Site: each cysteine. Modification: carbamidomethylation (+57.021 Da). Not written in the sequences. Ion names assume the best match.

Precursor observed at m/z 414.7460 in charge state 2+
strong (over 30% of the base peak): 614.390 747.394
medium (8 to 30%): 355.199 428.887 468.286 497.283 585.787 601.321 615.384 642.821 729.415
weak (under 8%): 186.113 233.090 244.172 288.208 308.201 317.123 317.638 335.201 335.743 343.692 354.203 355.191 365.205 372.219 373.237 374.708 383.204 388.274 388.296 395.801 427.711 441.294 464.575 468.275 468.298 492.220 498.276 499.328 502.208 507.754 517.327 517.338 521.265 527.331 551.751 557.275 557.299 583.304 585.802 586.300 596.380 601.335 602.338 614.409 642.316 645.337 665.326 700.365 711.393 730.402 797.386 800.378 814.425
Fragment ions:
int. PEK 355.20
y6^2+ 365.21
y3 388.30
int. PEKI 468.29
y4-H2O 499.33
y4 517.34
y5-H2O 596.38
y5 614.39
y6-H2O 711.39
y6 729.42
Top candidate: VDPEKIK
Reliability: good, 85%
Not ruled out: another sequence or form - speculative, 15%
Mods: none | Intensity explained: 35% | Bond coverage: 4 of 6 | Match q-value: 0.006 | Precursor neutral mass: 827.477 Da | Order not shown by the fragments: K5-K7

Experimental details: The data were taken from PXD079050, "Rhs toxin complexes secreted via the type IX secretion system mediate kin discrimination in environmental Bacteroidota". Sample species: Chryseobacterium nematophagum. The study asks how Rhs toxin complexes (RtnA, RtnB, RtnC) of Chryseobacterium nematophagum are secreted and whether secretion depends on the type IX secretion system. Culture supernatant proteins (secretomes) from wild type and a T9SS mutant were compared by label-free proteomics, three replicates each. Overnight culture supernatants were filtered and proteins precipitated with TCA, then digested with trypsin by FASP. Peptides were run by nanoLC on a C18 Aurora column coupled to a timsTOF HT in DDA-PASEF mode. Conditions of this sample: material: culture supernatant (secreted proteins); genotype: wild type; time: overnight culture; extract: TCA precipitation. The protease here was trypsin. Analysis was carried out on timsTOF HT.